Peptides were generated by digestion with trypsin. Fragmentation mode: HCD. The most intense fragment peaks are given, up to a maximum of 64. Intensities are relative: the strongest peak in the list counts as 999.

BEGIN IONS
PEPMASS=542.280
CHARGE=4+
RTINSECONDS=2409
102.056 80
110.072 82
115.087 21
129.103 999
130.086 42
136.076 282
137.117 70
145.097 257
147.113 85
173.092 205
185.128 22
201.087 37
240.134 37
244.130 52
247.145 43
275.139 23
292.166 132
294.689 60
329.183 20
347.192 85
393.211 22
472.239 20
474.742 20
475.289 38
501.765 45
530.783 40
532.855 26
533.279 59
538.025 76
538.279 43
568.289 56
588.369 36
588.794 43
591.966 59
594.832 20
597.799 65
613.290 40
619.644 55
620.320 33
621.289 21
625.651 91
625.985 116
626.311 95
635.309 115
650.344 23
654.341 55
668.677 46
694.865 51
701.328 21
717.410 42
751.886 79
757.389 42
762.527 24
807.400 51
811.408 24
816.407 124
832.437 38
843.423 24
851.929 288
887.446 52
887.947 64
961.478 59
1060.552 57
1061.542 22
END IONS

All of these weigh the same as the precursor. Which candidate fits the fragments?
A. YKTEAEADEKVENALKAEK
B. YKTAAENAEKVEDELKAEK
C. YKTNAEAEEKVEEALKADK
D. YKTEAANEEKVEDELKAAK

Chosen: B (YKTAAENAEKVEDELKAEK). b and y ions matched: 10 for A, 21 for B, 7 for C and 9 for D.

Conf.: almost certain
Ions assigned: [(102.06, "immonium E"), (129.10, "y1-18"), (130.09, "y1-17"), (136.08, "immonium Y"), (145.10, "int TA-28"), (147.11, "y1"), (173.09, "int TA"), (201.09, "int AE"), (244.13, "int TAA"), (275.14, "b2-17"), (292.17, "b2"), (294.69, "y5^2"), (329.18, "y3-18"), (347.19, "y3"), (393.21, "b3"), (472.24, "y8-18^2"), (475.29, "y4"), (530.78, "y9^2"), (538.03, "parent-17^4"), (538.28, "parent-17^4 iso1"), (568.29, "y15^3"), (588.37, "y5"), (591.97, "y16^3"), (594.83, "y10^2"), (625.65, "y17^3"), (625.99, "y17^3 iso1"), (650.34, "y11-18^2"), (694.87, "y12^2"), (717.41, "y6"), (751.89, "y13^2"), (807.40, "y14-18^2"), (816.41, "y14^2"), (832.44, "y7"), (843.42, "y15-17^2"), (851.93, "y15^2"), (887.45, "y16^2"), (887.95, "y16^2 iso1"), (961.48, "y8"), (1060.55, "y9")]